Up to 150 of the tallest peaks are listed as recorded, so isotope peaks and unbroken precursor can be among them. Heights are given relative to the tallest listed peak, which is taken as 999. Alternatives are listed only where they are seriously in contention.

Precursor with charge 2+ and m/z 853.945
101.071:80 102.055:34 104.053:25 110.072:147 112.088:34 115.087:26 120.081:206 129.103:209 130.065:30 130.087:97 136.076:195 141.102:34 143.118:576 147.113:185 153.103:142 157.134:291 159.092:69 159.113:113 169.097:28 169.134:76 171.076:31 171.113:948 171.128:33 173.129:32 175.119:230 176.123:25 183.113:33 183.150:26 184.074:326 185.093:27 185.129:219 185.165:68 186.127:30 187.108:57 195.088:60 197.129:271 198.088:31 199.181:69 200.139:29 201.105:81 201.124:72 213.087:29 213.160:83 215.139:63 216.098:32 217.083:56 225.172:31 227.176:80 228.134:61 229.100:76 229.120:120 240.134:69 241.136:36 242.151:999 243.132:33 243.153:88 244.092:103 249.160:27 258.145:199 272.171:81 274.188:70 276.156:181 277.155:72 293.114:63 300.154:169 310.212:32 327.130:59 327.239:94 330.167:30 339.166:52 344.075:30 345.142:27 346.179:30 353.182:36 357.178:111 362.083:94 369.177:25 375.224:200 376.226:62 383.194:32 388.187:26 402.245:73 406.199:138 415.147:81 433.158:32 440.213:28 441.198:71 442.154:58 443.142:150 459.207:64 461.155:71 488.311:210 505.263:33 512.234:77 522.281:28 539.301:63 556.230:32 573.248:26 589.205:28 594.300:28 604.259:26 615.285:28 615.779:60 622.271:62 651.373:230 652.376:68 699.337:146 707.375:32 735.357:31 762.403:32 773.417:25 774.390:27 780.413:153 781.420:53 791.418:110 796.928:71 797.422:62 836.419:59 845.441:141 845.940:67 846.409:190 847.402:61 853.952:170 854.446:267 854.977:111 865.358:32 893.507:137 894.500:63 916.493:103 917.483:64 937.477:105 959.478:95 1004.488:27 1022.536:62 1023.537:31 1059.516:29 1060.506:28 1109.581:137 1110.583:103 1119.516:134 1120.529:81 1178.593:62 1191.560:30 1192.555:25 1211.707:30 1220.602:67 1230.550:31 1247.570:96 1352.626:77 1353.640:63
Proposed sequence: GLALDQSEIEYLVEK (99%)
Mods: none
Formula: C76H123N17O27
Monoisotopic mass: 1705.8774 Da
Share of listed intensity explained: 56%
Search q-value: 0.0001
Taxon: Neurospora crassa
Neutral mass: 1705.875 Da
Matched peaks: [(147.11, "y1"), (276.16, "y2"), (375.22, "y3"), (488.31, "y4"), (651.37, "y5"), (780.41, "y6"), (893.51, "y7"), (1022.54, "y8"), (1109.58, "y9"), (171.11, "b2"), (242.15, "b3"), (129.10, "y1-H2O"), (130.09, "y1-NH3"), (258.15, "y2-H2O"), (762.40, "y6-H2O"), (1220.60, "y10-NH3"), (153.10, "b2-H2O"), (143.12, "a2"), (845.44, "prec-NH3^2+"), (853.95, "prec^2+"), (157.13, "internal LA-CO"), (185.13, "internal LA"), (185.17, "internal LV-CO"), (198.09, "internal QS-H2O"), (201.12, "internal LD-CO"), (213.16, "internal LV"), (216.10, "internal QS"), (217.08, "internal SE"), (229.12, "internal LD"), (244.09, "internal DQ"), (249.16, "internal YL-CO"), (277.16, "internal YL"), (293.11, "internal EY"), (300.15, "internal ALD"), (327.13, "internal QSE-H2O"), (330.17, "internal SEI"), (345.14, "internal QSE"), (357.18, "internal LDQ"), (376.23, "internal YLV"), (388.19, "internal IEY-H2O"), (406.20, "internal IEY"), (459.21, "internal SEIE"), (505.26, "internal EYLV"), (101.07, "imm. Q"), (102.06, "imm. E"), (136.08, "imm. Y"), (243.15, "b3 isotope"), (652.38, "y5 isotope"), (781.42, "y6 isotope"), (845.94, "prec-NH3^2+ isotope"), (854.45, "prec^2+ isotope"), (1023.54, "y8 isotope"), (1110.58, "y9 isotope")]

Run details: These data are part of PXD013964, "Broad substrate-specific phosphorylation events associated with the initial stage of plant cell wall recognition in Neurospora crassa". Material from Neurospora crassa was analysed. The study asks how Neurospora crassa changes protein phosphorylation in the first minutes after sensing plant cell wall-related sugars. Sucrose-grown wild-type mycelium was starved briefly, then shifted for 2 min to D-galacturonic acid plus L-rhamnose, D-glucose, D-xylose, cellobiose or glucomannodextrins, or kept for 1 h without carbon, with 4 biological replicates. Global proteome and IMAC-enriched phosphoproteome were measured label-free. Sample conditions: strain: FGSC 2489; genotype: wild type; medium: Vogel's salts, pre-grown on 2% sucrose; treatment: D-xylose; dose: 2 mM; time: 2 minute. The sample was digested using trypsin. Data acquired on Q Exactive.